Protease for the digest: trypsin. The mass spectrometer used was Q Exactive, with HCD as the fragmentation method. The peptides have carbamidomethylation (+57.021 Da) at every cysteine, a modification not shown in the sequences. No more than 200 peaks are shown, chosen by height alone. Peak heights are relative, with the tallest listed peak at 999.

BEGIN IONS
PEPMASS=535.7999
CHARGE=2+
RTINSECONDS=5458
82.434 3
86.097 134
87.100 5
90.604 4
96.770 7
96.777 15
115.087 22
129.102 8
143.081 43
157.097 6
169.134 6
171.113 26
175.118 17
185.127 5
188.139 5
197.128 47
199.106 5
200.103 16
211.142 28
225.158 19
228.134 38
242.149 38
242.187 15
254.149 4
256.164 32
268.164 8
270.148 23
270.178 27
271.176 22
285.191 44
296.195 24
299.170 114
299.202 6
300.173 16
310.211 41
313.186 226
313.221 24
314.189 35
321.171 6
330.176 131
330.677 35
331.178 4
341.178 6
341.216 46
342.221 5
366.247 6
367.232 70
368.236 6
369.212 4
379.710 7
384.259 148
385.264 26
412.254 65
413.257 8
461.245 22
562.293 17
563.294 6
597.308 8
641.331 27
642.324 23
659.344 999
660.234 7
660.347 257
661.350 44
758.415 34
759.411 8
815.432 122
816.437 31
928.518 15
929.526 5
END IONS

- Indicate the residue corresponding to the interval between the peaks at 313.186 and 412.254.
  The residue matching the gap of 99.068 is valine (V), residue mass 99.068.

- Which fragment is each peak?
  659.344: y7; 660.347: y7 isotope; 313.186: b4; 384.259: a5; 86.097: L/I immonium; 330.176: y7 2+; 815.432: y9; 367.232: internal-LGVP; 412.254: b5; 197.128: internal-VP; 341.216: internal-ALGV; 661.350: y7 2nd isotope; 285.191: a4; 143.081: b2; 242.149: internal-ALG; 314.189: b4 isotope; 330.677: y7 2+ isotope; 758.415: y8; 256.164: b3; 816.437: y9 isotope; 270.178: internal-LGV; 641.331: y7-H2O; 385.264: a5 isotope; 171.113: internal-LG; 642.324: y7-NH3; 461.245: y5; 115.087: a2; 175.118: y1; 562.293: y6; 928.518: y10; 129.102: internal-GV-CO; 413.257: b5 isotope; 379.710: y8 2+; 157.097: internal-GV; 169.134: internal-VP-CO; 321.171: y7-H2O 2+; 368.236: internal-LGVP isotope; 563.294: y6 isotope; 929.526: y10 isotope; 342.221: internal-ALGV isotope; 185.127: internal-AL; 199.106: internal-PT; 87.100: L/I immonium isotope; 254.149: internal-GVP; 331.178: y7 2+ 2nd isotope

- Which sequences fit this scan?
  1) AALGVPTGSAAR (confident, 99%)

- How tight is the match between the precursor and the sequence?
  Computed m/z 535.8013, giving -2.6 ppm error.

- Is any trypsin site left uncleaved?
  Zero missed sites.

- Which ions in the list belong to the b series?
  b2, b3, b4 and b5.